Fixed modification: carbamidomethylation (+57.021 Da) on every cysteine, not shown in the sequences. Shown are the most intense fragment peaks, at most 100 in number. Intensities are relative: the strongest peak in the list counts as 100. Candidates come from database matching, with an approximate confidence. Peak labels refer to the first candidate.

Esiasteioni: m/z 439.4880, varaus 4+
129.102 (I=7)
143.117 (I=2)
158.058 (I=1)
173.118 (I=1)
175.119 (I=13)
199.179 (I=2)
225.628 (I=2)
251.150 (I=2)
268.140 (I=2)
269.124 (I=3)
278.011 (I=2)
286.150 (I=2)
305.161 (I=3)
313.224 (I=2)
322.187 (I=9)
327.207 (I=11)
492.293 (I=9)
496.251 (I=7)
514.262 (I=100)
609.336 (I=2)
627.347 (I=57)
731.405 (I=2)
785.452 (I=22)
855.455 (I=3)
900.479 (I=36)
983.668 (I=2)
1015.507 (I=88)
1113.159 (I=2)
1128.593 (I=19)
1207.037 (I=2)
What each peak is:
175.119,y1
268.140,b2-H2O
269.124,b2-NH3
286.150,b2
305.161,y2-NH3
322.187,y2
492.293,y4
496.251,b4-H2O
514.262,b4
609.336,b5-H2O
627.347,b5
785.452,y6
855.455,b7
900.479,y7
1015.507,y8
1128.593,y9
First choice: ERLDLIDDRHGIFR
Conf.: 0.99
PTMs: none
Error: +0.3 ppm
Share of listed intensity explained: 90%
Bonds covered: 9 of 13
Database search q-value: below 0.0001
Source protein: succinate dehydrogenase (sdhB, A0A060HCL0)
Species: Nitrososphaera viennensis
Stretches of unproven order: E1-R2, L3-D4, R9-H10, G11-I12

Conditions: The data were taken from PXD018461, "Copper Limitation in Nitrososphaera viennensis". The sample originates from Nitrososphaera viennensis EN76. Proteins were cut into peptides with trypsin. Acquired on Q Exactive Plus. Fragments with a clear isotope pattern were recalculated as singly charged ions.